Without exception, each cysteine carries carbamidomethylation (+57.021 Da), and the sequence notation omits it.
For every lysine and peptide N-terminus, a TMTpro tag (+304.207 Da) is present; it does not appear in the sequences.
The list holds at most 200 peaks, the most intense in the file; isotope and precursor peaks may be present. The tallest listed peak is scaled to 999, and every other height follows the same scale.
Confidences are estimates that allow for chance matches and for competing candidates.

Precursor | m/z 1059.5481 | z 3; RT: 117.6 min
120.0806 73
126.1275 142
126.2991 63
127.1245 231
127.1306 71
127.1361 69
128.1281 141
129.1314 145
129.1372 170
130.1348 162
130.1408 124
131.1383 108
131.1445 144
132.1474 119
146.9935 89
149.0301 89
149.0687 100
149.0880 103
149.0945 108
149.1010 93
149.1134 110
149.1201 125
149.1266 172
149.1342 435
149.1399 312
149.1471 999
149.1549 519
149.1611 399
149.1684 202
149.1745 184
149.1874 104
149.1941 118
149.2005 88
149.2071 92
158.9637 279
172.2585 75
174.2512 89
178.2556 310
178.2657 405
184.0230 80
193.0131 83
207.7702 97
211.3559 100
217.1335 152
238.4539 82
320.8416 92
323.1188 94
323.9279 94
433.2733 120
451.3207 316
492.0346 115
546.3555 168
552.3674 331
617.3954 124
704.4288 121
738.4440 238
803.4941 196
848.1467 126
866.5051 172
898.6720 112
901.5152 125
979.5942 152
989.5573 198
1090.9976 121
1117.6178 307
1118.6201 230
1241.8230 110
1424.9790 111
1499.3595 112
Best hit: QLASVADQPFENGFEEMIQWTK
Match probability: 99%
Modifications: only the fixed ones | Mass error: +2.5 ppm | Bonds covered: 12 of 21 | Protein's organism: Mus musculus | Order taken from the database: A6-D7, P9-M17
Annotation: 120.0806 [immonium F], 126.1275 [tag reporter], 127.1245 [tag reporter], 127.1306 [tag reporter], 127.1361 [tag reporter], 128.1281 [tag reporter], 129.1314 [tag reporter], 129.1372 [tag reporter], 130.1348 [tag reporter], 130.1408 [tag reporter], 131.1383 [tag reporter], 131.1445 [tag reporter], 132.1474 [tag reporter], 433.2733 [b1], 451.3207 [y1], 546.3555 [b2], 552.3674 [y2], 617.3954 [b3], 704.4288 [b4], 738.4440 [y3], 803.4941 [b5], 866.5051 [y4], 979.5942 [y5], 989.5573 [b7], 1117.6178 [b8], 1118.6201 [b8 M+1]

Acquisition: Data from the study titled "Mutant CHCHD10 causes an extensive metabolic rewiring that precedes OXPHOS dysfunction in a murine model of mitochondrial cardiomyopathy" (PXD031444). The sample analysed here came from Mus musculus. The sample: material: heart. Proteolytic enzyme: trypsin. Setup: Orbitrap Fusion Lumos, HCD.